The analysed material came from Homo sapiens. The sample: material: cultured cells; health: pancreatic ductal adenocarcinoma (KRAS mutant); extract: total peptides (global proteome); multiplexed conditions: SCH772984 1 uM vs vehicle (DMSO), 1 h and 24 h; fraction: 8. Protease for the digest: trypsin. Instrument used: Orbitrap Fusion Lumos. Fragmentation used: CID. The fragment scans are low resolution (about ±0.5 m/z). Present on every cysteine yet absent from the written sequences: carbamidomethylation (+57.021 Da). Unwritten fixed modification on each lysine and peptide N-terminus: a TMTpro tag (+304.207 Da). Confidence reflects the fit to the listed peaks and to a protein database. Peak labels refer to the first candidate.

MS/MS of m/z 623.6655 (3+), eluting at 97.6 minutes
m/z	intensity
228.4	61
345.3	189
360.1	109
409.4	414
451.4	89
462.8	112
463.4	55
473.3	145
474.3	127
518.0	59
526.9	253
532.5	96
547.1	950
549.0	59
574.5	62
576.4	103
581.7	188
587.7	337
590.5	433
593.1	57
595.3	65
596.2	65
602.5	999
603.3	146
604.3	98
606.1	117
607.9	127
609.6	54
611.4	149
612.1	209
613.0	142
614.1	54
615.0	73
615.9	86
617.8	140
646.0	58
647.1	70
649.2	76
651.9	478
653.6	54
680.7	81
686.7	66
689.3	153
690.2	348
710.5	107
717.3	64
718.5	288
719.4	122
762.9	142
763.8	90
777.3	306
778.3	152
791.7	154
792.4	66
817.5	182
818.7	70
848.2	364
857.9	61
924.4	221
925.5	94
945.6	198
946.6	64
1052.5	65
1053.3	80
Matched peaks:
y3 +GLR 345.3
y4 +E 474.3
y5 +E 603.3
y6 +S 690.2
y7 +S 777.3
y8 +F 924.4
y8++ 462.8
y9 +Q 1052.5
y9++ 526.9
y10++ +V 576.4
b4 718.5
b5 +V 817.5
b5++ 409.4
b6 +Q 945.6
b6++ 473.3
b7++ +F 547.1
b8++ +S 590.5
b11++ +SEE 762.9
b12++ +G 791.7
b13++ +L 848.2
p-H2O+++ 617.8
b4 isotope 719.4
y7 isotope 778.3
b5 isotope 818.7
y8 isotope 925.5
b6 isotope 946.6
Sequences that fit:
  GLGWVQFSSEEGLR	confident
PTMs: only the fixed ones; Theoretical neutral mass: 1867.9753 Da; Share of listed intensity explained: 54%; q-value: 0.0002; Source protein: SRA stem-loop-interacting RNA-binding protein, mitochondrial (SLIRP, Q9GZT3); Organism: Homo sapiens; Stretches of unproven order: G1-W4